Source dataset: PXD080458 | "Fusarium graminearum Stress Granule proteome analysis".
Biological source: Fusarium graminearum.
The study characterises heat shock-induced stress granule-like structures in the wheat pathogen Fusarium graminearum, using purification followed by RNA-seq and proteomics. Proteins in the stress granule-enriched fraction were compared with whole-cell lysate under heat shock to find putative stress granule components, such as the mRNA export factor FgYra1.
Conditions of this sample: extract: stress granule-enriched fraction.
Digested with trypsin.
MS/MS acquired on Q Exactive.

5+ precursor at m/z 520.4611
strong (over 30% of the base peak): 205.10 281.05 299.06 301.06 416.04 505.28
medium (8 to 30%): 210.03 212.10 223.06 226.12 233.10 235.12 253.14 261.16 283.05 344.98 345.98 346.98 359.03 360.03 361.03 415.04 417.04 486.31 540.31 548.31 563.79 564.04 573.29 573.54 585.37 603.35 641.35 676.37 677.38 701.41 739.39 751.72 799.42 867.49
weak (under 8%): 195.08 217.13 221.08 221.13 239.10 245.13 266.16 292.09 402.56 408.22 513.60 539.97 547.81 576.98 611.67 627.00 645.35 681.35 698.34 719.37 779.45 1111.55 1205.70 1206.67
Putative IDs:
  TMNPNYMEHKFPQIKPHPFNK	90%
Calculated mass: 2597.2672 Da
Explained intensity: 20%
Cleavages seen: 8 of 20
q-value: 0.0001
Species: Gibberella zeae
Interpreted peaks: a2 (205.10), b2 (233.10), y4^2+ (253.14), y2 (261.16), y10^3+ (402.56), y3 (408.22), y4 (505.28), y13^3+ (539.97), y13^3+ 13C (540.31), y10^2+ (603.35), y6 (739.39), y7 (867.49), y10 (1205.70)